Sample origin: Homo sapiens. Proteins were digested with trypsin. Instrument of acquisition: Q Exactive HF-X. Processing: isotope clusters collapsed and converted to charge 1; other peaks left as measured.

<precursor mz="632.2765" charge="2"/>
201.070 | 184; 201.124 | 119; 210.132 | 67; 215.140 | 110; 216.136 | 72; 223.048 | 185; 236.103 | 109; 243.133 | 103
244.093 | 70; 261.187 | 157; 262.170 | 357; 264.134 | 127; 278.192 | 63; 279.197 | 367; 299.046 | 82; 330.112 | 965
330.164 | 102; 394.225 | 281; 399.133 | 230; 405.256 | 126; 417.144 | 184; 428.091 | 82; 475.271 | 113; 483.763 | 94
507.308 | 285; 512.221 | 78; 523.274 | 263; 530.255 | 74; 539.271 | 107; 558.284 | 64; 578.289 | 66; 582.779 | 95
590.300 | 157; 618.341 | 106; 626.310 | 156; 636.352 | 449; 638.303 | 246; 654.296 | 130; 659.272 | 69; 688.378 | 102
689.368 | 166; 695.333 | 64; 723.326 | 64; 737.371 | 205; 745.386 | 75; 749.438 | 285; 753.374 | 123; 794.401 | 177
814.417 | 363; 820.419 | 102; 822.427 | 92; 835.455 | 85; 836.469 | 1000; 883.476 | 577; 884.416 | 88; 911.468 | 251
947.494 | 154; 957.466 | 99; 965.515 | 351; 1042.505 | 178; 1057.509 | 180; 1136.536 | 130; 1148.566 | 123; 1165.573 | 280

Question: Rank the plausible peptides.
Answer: S(+79.97)MESIEIDQK(+4.03) [99%]

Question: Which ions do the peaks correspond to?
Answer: 836.469 (y7), 330.112 (b3-H3PO4), 636.352 (y5), 279.197 (y2), 262.170 (y2-NH3), 965.515 (y8), 507.308 (y4), 749.438 (y6), 394.225 (y3), 201.070 (b2-H3PO4), 417.144 (b4-H3PO4), 261.187 (y2-H2O), 947.494 (y8-H2O), 201.124 (internal-SI), 215.140 (internal-IE-CO), 618.341 (y5-H2O), 243.133 (internal-IE), 299.046 (b2), 428.091 (b3), 244.093 (internal-DQ), 659.272 (b6-H3PO4)

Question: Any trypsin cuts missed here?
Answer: None.

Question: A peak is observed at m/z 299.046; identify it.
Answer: At m/z 299.046: b2, corresponding to the first 2 residues (SM), charge 1+.

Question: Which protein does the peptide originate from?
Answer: Dual specificity mitogen-activated protein kinase kinase 7 (MAP2K7, O14733), residues 86 to 95.

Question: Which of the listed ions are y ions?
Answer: y2, y3, y4, y5, y6, y7 and y8.